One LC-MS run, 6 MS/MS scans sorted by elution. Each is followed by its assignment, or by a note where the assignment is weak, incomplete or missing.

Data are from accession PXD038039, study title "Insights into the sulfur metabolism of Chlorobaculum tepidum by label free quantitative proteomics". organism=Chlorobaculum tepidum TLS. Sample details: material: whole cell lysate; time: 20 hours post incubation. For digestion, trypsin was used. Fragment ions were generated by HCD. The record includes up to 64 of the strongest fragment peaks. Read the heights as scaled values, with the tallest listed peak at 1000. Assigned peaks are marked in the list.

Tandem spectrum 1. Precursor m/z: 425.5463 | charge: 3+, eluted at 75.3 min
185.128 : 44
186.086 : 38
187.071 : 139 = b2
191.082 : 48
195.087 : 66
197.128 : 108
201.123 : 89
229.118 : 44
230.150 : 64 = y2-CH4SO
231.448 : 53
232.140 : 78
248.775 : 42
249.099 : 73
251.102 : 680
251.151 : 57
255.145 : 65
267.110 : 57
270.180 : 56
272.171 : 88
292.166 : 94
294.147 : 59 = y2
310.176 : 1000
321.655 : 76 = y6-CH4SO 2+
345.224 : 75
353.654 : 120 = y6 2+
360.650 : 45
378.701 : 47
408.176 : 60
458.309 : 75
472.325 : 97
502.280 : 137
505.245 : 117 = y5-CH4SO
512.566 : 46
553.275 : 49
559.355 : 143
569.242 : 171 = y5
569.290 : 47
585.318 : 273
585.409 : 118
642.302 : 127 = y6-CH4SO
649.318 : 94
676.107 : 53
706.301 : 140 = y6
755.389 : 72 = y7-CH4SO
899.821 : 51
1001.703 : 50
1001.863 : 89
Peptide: GEIGVLHGSMM[+15.9949]K
Probability correct: 0.80
Runners-up: GEIGVLHGSM[+15.9949]MK [0.10]
The peaks do not settle the modification site.
Measured neutral mass: 1273.617 Da

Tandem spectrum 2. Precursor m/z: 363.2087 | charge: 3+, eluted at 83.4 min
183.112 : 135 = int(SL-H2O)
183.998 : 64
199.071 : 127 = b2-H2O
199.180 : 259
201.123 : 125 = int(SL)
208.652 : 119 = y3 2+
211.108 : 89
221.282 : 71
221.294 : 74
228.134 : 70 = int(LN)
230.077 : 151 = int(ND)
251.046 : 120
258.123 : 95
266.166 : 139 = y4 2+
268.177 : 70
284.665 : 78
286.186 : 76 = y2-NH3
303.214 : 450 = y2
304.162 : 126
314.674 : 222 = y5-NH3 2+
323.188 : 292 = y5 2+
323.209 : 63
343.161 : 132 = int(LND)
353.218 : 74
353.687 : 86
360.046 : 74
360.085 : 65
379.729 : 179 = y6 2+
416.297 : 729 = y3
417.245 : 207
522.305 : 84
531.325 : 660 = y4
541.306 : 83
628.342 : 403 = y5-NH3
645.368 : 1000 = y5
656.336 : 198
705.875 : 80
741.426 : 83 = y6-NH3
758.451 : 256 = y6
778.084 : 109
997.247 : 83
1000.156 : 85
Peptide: ESLLNDIKR
Probability correct: 0.99
Runners-up: none
Molecular formula: C46H82N14O16
Share of listed intensity explained: 70%
Measured neutral mass: 1086.604 Da

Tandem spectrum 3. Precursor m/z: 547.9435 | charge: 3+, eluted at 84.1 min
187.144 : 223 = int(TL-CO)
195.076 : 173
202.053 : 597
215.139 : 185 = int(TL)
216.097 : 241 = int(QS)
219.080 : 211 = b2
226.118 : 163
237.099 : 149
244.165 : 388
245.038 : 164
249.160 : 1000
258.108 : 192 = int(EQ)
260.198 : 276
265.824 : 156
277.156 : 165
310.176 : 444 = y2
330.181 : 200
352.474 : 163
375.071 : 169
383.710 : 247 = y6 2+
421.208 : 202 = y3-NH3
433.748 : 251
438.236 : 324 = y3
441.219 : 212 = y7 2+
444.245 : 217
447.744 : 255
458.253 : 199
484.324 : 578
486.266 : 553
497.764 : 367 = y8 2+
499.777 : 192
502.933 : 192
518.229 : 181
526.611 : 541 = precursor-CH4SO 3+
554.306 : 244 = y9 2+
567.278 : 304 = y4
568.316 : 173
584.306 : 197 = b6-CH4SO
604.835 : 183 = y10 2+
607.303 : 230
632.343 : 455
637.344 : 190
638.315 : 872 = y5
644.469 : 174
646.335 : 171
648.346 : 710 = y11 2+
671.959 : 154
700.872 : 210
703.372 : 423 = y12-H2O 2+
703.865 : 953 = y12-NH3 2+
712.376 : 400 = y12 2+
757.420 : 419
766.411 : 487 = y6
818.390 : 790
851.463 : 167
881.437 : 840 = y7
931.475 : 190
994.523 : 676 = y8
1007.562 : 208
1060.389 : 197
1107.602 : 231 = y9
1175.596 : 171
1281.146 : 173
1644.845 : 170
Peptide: AM[+15.9949]QSTLLDKAEQYK
Probability correct: 0.99
Runners-up: none
Molecular formula: C70H116N18O25S
Share of listed intensity explained: 48%
Measured neutral mass: 1640.809 Da
Apparently also in the isolation window: RITDLTGHLQQHPK, charge 3, m/z 548.64; its peaks: 244.17 is y2, 486.27 is b4, 637.34 is y5, 757.42 is b7, 1007.56 is b9

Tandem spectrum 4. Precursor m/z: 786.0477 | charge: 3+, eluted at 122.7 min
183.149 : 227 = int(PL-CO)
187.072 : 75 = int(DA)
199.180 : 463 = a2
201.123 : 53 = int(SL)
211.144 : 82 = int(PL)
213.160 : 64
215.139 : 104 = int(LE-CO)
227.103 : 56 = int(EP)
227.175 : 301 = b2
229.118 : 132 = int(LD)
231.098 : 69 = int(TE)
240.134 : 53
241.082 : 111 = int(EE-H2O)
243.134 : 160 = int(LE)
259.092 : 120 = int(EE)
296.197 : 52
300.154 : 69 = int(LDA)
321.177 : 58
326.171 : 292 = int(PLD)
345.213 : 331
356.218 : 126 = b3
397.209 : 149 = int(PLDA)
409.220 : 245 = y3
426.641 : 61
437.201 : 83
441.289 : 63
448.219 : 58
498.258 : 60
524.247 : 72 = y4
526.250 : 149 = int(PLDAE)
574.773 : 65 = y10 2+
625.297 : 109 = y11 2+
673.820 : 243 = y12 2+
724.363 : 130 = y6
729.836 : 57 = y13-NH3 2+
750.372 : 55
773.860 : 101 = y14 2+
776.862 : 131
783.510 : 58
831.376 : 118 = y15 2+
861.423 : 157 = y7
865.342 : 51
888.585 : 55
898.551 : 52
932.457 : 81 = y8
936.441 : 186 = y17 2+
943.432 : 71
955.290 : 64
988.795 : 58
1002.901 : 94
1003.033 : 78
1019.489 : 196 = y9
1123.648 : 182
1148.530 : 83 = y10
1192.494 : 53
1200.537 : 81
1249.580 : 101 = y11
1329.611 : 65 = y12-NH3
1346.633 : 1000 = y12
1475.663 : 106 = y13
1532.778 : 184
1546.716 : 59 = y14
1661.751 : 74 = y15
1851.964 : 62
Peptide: LLEEPLDAEPTESAHSLDSFR
Probability correct: 0.99
Runners-up: none
Molecular formula: C102H158N26O38
Share of listed intensity explained: 73%
Measured neutral mass: 2355.121 Da

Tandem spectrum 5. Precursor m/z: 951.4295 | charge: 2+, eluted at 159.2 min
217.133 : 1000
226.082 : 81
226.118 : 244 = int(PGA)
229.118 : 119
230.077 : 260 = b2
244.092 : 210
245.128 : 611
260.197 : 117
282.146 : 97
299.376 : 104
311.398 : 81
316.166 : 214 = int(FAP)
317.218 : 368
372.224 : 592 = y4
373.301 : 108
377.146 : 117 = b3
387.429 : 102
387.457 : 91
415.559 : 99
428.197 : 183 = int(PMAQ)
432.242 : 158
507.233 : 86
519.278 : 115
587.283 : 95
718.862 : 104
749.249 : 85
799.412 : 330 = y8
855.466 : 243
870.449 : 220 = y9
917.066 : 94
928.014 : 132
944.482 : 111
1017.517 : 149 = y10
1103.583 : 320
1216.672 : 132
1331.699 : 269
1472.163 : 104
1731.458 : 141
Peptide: DNFEMTFFAPMAQPGAK
Probability correct: 0.90
Runners-up: none
Molecular formula: C86H124N20O25S2
Share of listed intensity explained: 30%
Measured neutral mass: 1900.844 Da

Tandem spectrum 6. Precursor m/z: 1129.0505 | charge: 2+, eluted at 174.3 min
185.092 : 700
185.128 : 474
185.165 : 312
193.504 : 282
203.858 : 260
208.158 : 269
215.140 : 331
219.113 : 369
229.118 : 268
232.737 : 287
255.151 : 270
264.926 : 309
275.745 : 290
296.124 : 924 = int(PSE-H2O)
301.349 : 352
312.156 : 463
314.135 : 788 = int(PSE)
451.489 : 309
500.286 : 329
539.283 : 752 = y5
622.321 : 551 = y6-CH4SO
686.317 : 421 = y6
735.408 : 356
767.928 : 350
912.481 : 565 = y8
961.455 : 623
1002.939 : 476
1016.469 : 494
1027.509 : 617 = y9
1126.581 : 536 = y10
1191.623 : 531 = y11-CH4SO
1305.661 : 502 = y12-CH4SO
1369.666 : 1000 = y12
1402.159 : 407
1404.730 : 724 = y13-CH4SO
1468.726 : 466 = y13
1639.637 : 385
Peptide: GTPSEFGLVNEVDLIM[+15.9949]GTFSK
Probability correct: 0.90
Runners-up: none
Molecular formula: C100H157N23O34S
Share of listed intensity explained: 48%
Measured neutral mass: 2256.086 Da